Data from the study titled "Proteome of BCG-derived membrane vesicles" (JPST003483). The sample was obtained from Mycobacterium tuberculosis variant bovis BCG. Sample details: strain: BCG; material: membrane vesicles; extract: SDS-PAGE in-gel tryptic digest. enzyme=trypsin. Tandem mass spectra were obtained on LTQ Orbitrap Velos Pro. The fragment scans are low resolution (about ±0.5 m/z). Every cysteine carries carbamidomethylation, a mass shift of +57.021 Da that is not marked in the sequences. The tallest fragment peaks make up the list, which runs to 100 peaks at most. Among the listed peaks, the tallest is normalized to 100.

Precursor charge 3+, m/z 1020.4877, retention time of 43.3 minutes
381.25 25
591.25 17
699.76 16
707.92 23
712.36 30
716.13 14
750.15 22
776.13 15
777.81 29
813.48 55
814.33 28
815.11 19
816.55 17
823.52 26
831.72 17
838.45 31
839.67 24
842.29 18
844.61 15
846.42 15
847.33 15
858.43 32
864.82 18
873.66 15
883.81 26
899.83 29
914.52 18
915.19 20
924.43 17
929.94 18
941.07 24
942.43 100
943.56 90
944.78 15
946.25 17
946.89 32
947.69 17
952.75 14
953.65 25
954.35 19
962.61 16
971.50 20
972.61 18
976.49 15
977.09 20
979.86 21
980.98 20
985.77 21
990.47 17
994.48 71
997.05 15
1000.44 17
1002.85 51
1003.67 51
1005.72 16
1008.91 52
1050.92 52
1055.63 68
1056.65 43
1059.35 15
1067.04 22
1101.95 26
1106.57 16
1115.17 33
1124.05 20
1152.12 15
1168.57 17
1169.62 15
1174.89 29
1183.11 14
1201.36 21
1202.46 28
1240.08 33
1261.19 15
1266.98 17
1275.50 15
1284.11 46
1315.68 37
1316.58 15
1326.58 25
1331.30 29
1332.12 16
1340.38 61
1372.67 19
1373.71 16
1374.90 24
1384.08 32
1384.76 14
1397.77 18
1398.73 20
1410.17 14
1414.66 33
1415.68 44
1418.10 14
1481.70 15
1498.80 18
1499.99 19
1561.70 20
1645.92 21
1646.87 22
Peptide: LEADHEYLTEGGVFTNDLIETW[+31.9898]ISFK (confidence 85%)
Chemical formula: C139H203N31O47
Calculated monoisotopic mass: 3058.4448 Da
Explained intensity: 43%
Cleavages seen: 16 of 25
Observed mass: 3058.441 Da
Residues the ladder does not order: L1-E6, N16-D17, W22-I23, F25-K26
Marked peaks: [(381.25, "y3"), (712.36, "y5"), (813.48, "y6"), (942.43, "y7"), (1055.63, "y8"), (1168.57, "y9"), (1397.77, "y11"), (1498.80, "y12"), (750.15, "y12^2"), (1645.92, "y13"), (823.52, "y13^2"), (929.94, "y16^2"), (994.48, "y17^2"), (1101.95, "y19^2"), (1183.11, "y20^2"), (858.43, "b7"), (971.50, "b8"), (1315.68, "b12"), (1414.66, "b13"), (707.92, "b13^2"), (1561.70, "b14"), (946.89, "b17^2"), (1002.85, "b18^2"), (1124.05, "b20^2"), (1340.38, "b23^2"), (1384.08, "b24^2"), (1115.17, "b20-18^2"), (1331.30, "b23-18^2"), (814.33, "y6 M+1"), (1056.65, "y8 M+1"), (1169.62, "y9 M+1"), (1316.58, "b12 M+1"), (1499.99, "y12 M+1"), (1646.87, "y13 M+1")]